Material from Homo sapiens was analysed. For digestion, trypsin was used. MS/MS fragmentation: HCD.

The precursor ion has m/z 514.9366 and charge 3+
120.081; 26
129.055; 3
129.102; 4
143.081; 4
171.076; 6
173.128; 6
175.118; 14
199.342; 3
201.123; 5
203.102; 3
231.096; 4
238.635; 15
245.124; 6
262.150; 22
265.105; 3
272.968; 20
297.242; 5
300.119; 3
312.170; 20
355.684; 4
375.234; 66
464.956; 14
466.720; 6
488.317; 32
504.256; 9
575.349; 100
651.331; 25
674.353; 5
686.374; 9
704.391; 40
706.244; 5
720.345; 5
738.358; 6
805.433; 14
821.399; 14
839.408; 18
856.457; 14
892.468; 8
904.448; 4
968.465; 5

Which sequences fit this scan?
1) SM(ox)RIFSTESLLSR | firm, 99%

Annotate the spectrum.
| m/z | ion |
|---|---|
| 120.08 | immonium F |
| 171.08 | b2-CH4SO |
| 173.13 | internal SL-CO |
| 175.12 | y1 |
| 201.12 | internal SL |
| 203.10 | internal TE-CO |
| 231.10 | internal TE |
| 245.12 | y2-NH3 |
| 262.15 | y2 |
| 375.23 | y3 |
| 488.32 | y4 |
| 504.26 | b4 |
| 575.35 | y5 |
| 651.33 | b5 |
| 686.37 | y6-H2O |
| 704.39 | y6 |
| 720.35 | b6-H2O |
| 738.36 | b6 |
| 805.43 | y7 |
| 821.40 | b7-H2O |
| 839.41 | b7 |
| 892.47 | y8 |
| 904.45 | b8-CH4SO |

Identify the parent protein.
Lymphocyte transmembrane adapter 1 (LAX1, Q8IWV1), residues 110 to 122.

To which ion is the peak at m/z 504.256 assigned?
m/z 504.256, ion b4, the first 4 residues (SMRI), charge 1+.

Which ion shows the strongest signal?
m/z: 575.349 | Ion: y5 | Description: the last 5 residues (SLLSR), charge 1+

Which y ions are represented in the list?
y1, y2, y3, y4, y5, y6, y7 and y8.